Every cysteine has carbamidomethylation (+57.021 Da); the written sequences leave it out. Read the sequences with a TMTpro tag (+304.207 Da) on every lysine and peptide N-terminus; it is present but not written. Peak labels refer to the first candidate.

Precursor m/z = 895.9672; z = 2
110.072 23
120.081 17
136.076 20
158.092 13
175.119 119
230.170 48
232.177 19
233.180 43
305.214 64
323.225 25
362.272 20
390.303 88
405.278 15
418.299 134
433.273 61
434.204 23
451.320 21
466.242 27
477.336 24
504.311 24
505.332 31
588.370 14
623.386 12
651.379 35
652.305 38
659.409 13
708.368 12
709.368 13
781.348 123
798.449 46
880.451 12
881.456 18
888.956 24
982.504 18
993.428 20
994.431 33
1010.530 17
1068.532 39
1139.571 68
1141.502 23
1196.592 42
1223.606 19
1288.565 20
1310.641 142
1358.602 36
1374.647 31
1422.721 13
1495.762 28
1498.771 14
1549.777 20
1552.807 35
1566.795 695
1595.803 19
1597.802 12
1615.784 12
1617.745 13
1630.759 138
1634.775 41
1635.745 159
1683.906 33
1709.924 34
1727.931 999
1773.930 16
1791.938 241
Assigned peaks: [(120.081, "immonium F"), (158.092, "y1-NH3"), (175.119, "y1"), (305.214, "cleaved tag"), (390.303, "a1"), (418.299, "b1"), (434.204, "y3-NH3"), (477.336, "a2"), (505.332, "b2"), (588.370, "b3-CH4SO"), (659.409, "b4-CH4SO"), (708.368, "y6"), (880.451, "y8"), (1068.532, "y10"), (1139.571, "y11")]
Putative peptide: ISM[+15.9949]ASTATGSIFER (90%)
PTMs: oxidation on M3; Monoisotopic mass: 1789.9205 Da; Intensity explained: 16%; Protein match: Syndecan (SDC4, A0A9F2RAP0); Position in protein: 102-115; Observed mass: 1789.920 Da

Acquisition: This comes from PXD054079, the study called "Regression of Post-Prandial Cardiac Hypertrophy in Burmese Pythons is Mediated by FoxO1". The biological material was derived from Python bivittatus. The sample: material: heart ventricle tissue; mixed: pooled feeding timepoints (TMT multiplex). The protease here was trypsin. The peptides were measured on Q Exactive HF-X. Fragment peaks have been charge-reduced to 1+ wherever their charge could be determined.